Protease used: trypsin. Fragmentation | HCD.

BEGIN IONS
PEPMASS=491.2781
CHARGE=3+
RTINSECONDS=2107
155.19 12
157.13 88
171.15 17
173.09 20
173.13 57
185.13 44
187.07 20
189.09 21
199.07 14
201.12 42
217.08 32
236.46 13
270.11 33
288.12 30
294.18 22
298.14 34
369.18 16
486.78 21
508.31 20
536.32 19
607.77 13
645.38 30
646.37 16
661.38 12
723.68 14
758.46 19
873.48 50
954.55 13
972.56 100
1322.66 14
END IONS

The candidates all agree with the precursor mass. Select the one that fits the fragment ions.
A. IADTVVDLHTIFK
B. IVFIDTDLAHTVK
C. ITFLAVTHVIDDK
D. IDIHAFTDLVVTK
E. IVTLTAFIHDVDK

IADTVVDLHTIFK, option A. The number of matched b and y ions is 9 for A, 0 for B, 1 for C, 0 for D and 0 for E.

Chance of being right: 0.99
Labelled peaks: 294.18 (y2), 508.31 (y4), 645.38 (y5), 758.46 (y6), 873.48 (y7), 972.56 (y8), 486.78 (y8++), 536.32 (y9++), 185.13 (b2), 954.55 (y8-H2O), 157.13 (a2), 173.13 (int. TV-CO), 187.07 (int. AD), 189.09 (int. DT-CO), 199.07 (int. DT-H2O), 201.12 (int. TV), 217.08 (int. DT), 270.11 (int. ADT-H2O), 288.12 (int. ADT)